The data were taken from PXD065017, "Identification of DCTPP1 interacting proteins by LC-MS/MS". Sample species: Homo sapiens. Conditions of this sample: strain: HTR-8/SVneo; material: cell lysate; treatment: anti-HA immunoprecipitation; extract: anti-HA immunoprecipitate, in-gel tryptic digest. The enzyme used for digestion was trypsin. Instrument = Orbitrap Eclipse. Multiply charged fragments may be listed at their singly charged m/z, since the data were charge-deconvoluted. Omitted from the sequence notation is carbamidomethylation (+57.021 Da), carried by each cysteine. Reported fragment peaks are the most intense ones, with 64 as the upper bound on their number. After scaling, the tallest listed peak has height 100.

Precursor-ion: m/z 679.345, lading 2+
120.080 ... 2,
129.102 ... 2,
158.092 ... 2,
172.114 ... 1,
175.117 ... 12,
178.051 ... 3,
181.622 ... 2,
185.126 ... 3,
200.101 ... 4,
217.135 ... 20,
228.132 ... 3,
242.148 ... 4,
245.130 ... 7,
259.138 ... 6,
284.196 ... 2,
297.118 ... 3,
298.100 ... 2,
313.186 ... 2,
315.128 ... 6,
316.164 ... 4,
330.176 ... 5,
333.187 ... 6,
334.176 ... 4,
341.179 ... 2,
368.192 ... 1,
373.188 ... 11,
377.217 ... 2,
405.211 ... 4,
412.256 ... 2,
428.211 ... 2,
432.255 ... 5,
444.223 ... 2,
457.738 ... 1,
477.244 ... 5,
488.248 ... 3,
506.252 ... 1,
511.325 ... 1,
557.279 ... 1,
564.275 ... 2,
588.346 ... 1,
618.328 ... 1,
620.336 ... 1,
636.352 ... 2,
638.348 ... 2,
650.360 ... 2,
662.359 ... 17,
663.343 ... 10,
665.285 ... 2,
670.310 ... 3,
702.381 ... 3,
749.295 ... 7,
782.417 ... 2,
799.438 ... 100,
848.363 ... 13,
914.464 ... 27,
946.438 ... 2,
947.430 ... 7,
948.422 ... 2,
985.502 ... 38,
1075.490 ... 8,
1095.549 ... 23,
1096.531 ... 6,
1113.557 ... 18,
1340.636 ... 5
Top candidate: MLQADPNK(fo)VSAR
Certainty: high
Modified residues: formylation on K8 | Formula: C56H96N18O19S | Calculated mass: 1356.6820 Da | Share of listed intensity explained: 68% | Cleavages seen: 9 of 11 | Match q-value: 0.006 | Protein: RNA-splicing ligase RtcB homolog (RTCB, Q9Y3I0) | Position in protein: 199-210 | Organism: Homo sapiens
Identified fragments: 158.092 (y1-NH3); 175.117 (y1); 200.101 (internal-QA); 217.135 (a2); 242.148 (internal-LQ); 245.130 (b2); 313.186 (internal-LQA); 315.128 (internal-QAD); 316.164 (y3-NH3); 333.187 (y3); 368.192 (internal-PNK(fo)); 373.188 (b3); 428.211 (internal-LQAD); 432.255 (y4); 444.223 (b4); 457.738 (y8 2+); 557.279 (y10 2+); 588.346 (y5); 702.381 (y6); 782.417 (y7-NH3); 799.438 (y7); 914.464 (y8); 985.502 (y9); 1095.549 (y10-H2O); 1096.531 (y10-NH3); 1113.557 (y10)